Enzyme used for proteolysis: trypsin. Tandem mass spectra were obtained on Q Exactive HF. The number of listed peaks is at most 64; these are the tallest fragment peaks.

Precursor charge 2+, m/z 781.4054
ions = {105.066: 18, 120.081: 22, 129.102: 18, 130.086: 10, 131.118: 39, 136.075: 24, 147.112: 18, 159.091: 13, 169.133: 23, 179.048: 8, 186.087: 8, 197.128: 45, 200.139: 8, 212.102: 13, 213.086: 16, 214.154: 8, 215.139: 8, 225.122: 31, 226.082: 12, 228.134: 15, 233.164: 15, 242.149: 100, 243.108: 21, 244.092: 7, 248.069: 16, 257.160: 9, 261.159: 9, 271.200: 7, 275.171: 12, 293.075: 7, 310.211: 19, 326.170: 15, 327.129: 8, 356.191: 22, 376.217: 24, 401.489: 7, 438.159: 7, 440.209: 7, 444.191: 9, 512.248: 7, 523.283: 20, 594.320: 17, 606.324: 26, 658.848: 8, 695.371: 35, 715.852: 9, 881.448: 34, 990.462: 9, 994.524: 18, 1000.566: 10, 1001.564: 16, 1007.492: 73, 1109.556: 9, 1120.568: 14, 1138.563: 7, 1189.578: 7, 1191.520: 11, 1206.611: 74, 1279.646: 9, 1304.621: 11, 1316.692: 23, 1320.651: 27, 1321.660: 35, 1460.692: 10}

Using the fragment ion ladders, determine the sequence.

Converting the precursor at m/z 781.4054 (2+) to neutral mass gives 1560.796 Da.

y ladder (C-terminus first), start = water + proton (19.018):
y1 147.112: +128.094 = K
y2 275.171: +128.059 = Q
y3 376.217: +101.046 = T
y4 523.283: +147.066 = F
y5 594.320: +71.037 = A
y6 695.371: +101.051 = T
y7 881.448: +186.077 = W
y8 994.524: +113.076 = L/I
y9 1109.556: +115.032 = D
y10 1206.611: +97.055 = P
y11 1320.651: +114.040 = N
From the last y ion to the intact peptide (MH+): 241.15 = a gap that may be L/I + Q (this step gives no order)

The b-ion series, read from the N-terminus, with a start of 1.007 (one proton):
b2 242.149: +241.142 = a gap that may be L/I + Q (this step gives no order)
b3 356.191: +114.042 = N

Partial sequence: [241.142 Da]NPDLWTAFTQK. Mass does not tell L from I, so L stands for either.

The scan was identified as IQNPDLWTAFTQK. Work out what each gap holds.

IQ accounts for the 241.142 gap (calc. 241.143).
The peptide's calculated mass is 1560.794 Da.

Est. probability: 0.99
Ions assigned: imm. F (120.081); y1-H2O (129.102); y1-NH3 (130.086); y1 (147.112); imm. W (159.091); int NP (212.102); int PD (213.086); a2 (214.154); b2-NH3 (225.122); b2 (242.149); int QN (243.108); y2-H2O (257.160); y2 (275.171); int PDL (326.170); int NPD (327.129); b3 (356.191); y3 (376.217); int NPDL (440.209); int PDLW (512.248); y4 (523.283); y5 (594.320); y6 (695.371); y12-H2O++ (715.852); y7 (881.448); y8 (994.524); y9 (1109.556); y10-NH3 (1189.578); y10 (1206.611); y11 (1320.651); y11 13C (1321.660)